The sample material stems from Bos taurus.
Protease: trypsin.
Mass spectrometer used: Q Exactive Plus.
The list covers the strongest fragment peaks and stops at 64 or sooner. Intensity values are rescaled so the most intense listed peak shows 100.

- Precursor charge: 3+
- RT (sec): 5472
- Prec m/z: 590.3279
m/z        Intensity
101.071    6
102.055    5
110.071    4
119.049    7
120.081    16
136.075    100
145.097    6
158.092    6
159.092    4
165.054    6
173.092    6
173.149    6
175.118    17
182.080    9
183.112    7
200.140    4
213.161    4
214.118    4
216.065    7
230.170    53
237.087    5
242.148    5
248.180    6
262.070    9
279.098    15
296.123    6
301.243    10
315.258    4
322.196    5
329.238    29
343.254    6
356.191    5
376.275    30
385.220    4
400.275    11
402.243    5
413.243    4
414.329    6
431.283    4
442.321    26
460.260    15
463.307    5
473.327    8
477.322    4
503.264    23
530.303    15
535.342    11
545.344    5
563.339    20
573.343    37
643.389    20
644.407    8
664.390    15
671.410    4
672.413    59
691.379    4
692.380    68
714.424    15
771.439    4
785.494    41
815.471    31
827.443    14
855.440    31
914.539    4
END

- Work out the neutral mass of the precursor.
  Result 1767.962 Da; calc: (m/z − 1.00728) × 3.

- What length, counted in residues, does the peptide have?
  The peptide has 13 residues.

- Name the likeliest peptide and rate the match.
  (+229.16)-LGYEYVTALQNLR (confidence 0.90)

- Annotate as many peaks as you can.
  - 101.07: imm(Q)
- 102.06: imm(E)
- 136.08: imm(Y)
- 145.10: int(TA-CO)
- 158.09: y1-NH3
- 173.09: int(TA)
- 175.12: y1
- 230.17: tag ion
- 242.15: int(LQ)
- 315.26: a1
- 322.20: y5++
- 343.25: b1
- 356.19: int(LQN)
- 385.22: y3-NH3
- 400.28: b2
- 402.24: y3
- 530.30: y4
- 535.34: a3
- 563.34: b3
- 643.39: y5
- 664.39: a4
- 692.38: b4
- 714.42: y6
- 815.47: y7
- 827.44: a5
- 855.44: b5
- 914.54: y8